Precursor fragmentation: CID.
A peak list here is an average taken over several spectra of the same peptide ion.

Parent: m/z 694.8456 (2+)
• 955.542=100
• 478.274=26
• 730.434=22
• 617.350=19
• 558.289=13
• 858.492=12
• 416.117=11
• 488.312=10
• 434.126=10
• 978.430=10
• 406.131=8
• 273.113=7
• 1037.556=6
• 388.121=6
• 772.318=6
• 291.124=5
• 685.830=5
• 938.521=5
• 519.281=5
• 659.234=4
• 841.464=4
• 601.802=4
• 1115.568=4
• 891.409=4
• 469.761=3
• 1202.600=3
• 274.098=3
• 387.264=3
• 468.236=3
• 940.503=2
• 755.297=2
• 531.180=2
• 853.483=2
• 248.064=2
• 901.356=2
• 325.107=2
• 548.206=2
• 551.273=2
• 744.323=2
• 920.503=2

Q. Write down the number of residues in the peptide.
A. It has 12 residues.

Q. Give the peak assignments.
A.
| m/z | ion |
|---|---|
| 248.064 | int. SC[+57.0215] |
| 274.098 | b3 |
| 387.264 | y3 |
| 406.131 | a4 |
| 416.117 | b4-H2O |
| 434.126 | b4 |
| 468.236 | int. PQLE |
| 469.761 | y8-NH3 2+ |
| 478.274 | y8 2+ |
| 488.312 | y4 |
| 531.180 | b5 |
| 558.289 | y9 2+ |
| 601.802 | y10 2+ |
| 617.350 | y5 |
| 659.234 | b6 |
| 685.830 | precursor-H2O 2+ |
| 730.434 | y6 |
| 744.323 | a7 |
| 755.297 | b7-NH3 |
| 772.318 | b7 |
| 841.464 | y7-NH3 |
| 858.492 | y7 |
| 901.356 | b8 |
| 938.521 | y8-NH3 |
| 955.542 | y8 |
| 1115.568 | y9 |
| 1202.600 | y10 |

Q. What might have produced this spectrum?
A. ADSC[+57.0215]PQLETIVR [99%]

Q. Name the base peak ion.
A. The peak at m/z 955.542 is assigned to y8, which represents the last 8 residues (PQLETIVR), charge 1+.

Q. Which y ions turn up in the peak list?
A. y3, y4, y5, y6, y7, y8, y9 and y10.

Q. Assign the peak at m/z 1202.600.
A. m/z 1202.600 is y10: the last 10 residues (SCPQLETIVR), charge 1+.